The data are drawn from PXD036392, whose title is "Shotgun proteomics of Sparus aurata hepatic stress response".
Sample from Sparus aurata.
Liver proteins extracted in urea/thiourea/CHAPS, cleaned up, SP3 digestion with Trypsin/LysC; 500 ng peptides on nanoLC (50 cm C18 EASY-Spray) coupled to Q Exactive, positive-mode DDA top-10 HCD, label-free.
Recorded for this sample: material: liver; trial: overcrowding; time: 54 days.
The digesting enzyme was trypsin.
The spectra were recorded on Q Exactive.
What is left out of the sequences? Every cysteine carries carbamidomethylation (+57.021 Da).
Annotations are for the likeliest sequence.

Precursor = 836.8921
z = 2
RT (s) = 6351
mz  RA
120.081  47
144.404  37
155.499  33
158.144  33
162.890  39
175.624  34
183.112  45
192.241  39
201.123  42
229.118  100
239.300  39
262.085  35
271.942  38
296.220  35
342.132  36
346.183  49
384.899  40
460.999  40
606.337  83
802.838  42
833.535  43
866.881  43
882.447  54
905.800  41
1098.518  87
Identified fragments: 346.18 (y3 +NGR); 606.34 (y5 +FL); 882.45 (y7 +FE); 1098.52 (y9 +SE); 229.12 (b2 +LD); 201.12 (a2); 120.08 (imm F)
Best hit: LDASSTSEFEFLNGR (90%)
Calculated monoisotopic mass: 1671.7740 Da; Error: -2.6 ppm; Share of listed intensity explained: 40%; Neutral mass: 1671.770 Da